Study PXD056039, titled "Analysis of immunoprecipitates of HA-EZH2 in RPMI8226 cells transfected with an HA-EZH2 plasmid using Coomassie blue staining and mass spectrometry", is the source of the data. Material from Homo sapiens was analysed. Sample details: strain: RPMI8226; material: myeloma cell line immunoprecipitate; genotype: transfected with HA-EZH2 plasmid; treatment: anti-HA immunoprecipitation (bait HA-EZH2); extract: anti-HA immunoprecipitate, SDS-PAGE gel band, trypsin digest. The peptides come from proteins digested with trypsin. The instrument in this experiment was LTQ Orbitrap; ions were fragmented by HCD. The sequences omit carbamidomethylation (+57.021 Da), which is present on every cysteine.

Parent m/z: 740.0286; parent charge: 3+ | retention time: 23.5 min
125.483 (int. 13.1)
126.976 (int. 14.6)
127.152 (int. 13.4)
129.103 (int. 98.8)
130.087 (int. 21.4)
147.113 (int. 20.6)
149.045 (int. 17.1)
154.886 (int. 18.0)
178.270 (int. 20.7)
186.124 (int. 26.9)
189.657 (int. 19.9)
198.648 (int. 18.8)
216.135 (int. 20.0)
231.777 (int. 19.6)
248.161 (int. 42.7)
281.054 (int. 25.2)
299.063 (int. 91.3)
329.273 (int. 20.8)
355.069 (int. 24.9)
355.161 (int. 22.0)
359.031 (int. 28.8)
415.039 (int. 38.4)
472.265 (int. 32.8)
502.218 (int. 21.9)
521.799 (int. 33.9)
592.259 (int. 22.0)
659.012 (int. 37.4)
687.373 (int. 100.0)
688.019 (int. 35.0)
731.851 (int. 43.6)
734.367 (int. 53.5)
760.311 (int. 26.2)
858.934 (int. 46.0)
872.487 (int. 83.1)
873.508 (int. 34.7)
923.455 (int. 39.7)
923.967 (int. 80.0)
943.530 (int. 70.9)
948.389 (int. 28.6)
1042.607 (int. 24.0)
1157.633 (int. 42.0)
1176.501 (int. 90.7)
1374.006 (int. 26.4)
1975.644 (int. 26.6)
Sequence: ES[Formyl]KEEETSIDVAGKPNEVTK 45%; or [Formyl]-ESKEEETSIDVAGKPNEVTK 40%
The fragments leave the site open.
Species: Homo sapiens
Measured neutral mass: 2217.064 Da
Peak annotations (best match): 687.37 = y6, 129.10 = y1-H2O, 1176.50 = b10, 872.49 = y8, 943.53 = y9, 734.37 = prec-NH3+++, 858.93 = y16++, 248.16 = y2, 1157.63 = y11, 923.46 = y17++, 521.80 = y10++, 472.27 = y9++, 948.39 = b8, 186.12 = internal-GK, 760.31 = b6, 1042.61 = y10, 355.16 = b3-H2O, 502.22 = b4, 130.09 = y1-NH3, 147.11 = y1